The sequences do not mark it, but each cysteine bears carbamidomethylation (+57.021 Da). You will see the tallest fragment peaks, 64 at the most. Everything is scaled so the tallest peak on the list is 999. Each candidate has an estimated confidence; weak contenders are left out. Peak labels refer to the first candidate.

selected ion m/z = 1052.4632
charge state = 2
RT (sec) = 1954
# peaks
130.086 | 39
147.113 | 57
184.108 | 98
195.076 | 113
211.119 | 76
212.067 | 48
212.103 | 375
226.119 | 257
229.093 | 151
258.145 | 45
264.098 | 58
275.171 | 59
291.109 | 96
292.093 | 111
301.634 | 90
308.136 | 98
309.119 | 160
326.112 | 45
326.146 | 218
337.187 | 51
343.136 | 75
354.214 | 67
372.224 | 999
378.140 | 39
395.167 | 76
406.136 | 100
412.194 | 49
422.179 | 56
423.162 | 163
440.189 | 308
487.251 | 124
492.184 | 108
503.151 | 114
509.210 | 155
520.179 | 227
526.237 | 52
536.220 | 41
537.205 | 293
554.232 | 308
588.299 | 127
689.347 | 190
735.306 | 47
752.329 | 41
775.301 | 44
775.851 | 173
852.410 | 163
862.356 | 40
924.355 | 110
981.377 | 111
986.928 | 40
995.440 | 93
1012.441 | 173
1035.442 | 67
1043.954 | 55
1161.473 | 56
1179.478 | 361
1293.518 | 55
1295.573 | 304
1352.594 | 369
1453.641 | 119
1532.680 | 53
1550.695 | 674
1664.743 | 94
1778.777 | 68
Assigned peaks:
147.11  y1
275.17  y2
372.22  y3
487.25  y4
588.30  y5
689.35  y6
852.41  y7
1012.44  y8
1295.57  y10
1352.59  y11
1453.64  y12
1550.70  y13
775.85  y13²⁺
1664.74  y14
1778.78  y15
995.44  y17²⁺
212.10  b2
326.15  b3
440.19  b4
554.23  b5
752.33  b7
130.09  y1-NH3
258.15  y2-NH3
354.21  y3-H2O
1532.68  y13-H2O
986.93  y17-NH3²⁺
195.08  b2-NH3
308.14  b3-H2O
309.12  b3-NH3
422.18  b4-H2O
423.16  b4-NH3
536.22  b5-H2O
537.21  b5-NH3
735.31  b7-NH3
184.11  a2
412.19  a4
526.24  a5
1043.95  p-NH3²⁺
226.12  internal PQ
229.09  internal NN
343.14  internal NNN
Peptide matches: {"NPNNNPTGPWCYTTDPQK": "99%"}
Monoisotopic mass: 2102.9116 Da
Matched intensity: 76%
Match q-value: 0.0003
Precursor neutral mass: 2102.912 Da
Order taken from the database: P9-W10

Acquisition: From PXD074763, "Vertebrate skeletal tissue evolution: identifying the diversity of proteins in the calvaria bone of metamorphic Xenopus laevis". Source organism: Xenopus laevis. Sample details: material: calvaria bone (frontoparietal); time: stage NF60 (metamorphic tadpole). Peptides were produced with trypsin as the protease. Instrument = Q Exactive HF-X; fragmentation = HCD.